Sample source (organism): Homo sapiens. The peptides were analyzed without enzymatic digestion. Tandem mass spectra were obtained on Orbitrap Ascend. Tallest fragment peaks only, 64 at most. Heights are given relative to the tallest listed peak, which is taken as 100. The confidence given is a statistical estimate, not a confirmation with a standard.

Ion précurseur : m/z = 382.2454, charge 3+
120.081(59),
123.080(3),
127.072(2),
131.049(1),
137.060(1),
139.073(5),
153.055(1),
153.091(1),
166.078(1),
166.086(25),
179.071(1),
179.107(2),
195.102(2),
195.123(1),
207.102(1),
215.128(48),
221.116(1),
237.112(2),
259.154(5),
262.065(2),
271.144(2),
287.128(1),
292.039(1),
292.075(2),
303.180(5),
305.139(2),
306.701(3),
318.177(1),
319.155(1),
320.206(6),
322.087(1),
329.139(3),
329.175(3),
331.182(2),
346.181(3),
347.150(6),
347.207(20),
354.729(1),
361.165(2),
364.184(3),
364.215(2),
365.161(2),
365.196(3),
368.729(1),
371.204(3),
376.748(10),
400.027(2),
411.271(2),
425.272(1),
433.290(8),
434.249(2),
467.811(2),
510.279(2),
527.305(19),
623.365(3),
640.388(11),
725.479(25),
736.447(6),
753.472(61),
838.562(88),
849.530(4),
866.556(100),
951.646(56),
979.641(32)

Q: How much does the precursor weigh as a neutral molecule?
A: 1143.714 Da, from (m/z − 1.00728) × 3.

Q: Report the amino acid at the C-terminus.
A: Phenylalanine, written F.

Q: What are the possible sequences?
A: RVDRIILLF
Confidence: 99%

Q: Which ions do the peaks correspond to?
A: b(2)-NH3^2+ (120.08), y(1) (166.09), b(6)-NH3^2+ (368.73), b(3) (371.20), b(7)-NH3^2+ (425.27), b(4)-NH3 (510.28), b(4) (527.31), b(5)-NH3 (623.37), b(5) (640.39), a(6) (725.48), b(6)-NH3 (736.45), b(6) (753.47), a(7) (838.56), b(7)-NH3 (849.53), b(7) (866.56), a(8) (951.65), b(8) (979.64)

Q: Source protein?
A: EH domain-containing protein 3 (EHD3, Q9NZN3), residues 181 to 189; number of other genes with the same peptide: 2.

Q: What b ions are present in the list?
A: b3, b4, b5, b6, b7 and b8.

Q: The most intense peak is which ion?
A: The peak at m/z 866.556 is the ion b(7), which here means the first 7 residues (RVDRIIL), charge 1+.